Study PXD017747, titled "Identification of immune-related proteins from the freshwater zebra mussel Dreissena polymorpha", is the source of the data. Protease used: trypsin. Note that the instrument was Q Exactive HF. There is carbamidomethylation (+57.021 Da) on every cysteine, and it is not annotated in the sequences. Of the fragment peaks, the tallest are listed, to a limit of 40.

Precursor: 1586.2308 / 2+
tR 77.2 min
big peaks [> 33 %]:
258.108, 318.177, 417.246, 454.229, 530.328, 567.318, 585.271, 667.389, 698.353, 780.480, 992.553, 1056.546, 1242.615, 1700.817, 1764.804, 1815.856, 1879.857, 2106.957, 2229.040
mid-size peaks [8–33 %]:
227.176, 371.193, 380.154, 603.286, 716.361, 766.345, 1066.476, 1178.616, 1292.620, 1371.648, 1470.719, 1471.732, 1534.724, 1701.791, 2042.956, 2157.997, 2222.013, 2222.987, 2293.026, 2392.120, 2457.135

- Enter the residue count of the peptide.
  Its length is 28 residues.

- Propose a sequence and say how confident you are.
  ILGEATMYADNIDTEYEADM[Oxidation]ELHLVNGK [99%]

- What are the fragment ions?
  {"b2": 227.18, "int GEA": 258.11, "y3": 318.18, "int LGEA": 371.19, "y4": 417.25, "y5": 530.33, "b6-H2O": 567.32, "y6": 667.39, "b7-H2O": 698.35, "b7": 716.36, "y7": 780.48, "y9-CH4SO": 992.55, "y9": 1056.55, "y11-CH4SO": 1178.62, "y11": 1242.62, "b12": 1292.62, "y12": 1371.65, "y13-CH4SO": 1470.72, "y13-CH4SO M+1": 1471.73, "y13": 1534.72, "y15-CH4SO": 1700.82, "y15": 1764.80, "y16": 1879.86, "y18-CH4SO": 2042.96, "y18": 2106.96, "y19-CH4SO": 2158.00, "y19": 2222.01, "y20-CH4SO": 2229.04, "y20": 2293.03}

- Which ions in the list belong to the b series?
  b2, b7 and b12.

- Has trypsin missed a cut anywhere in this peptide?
  None were missed.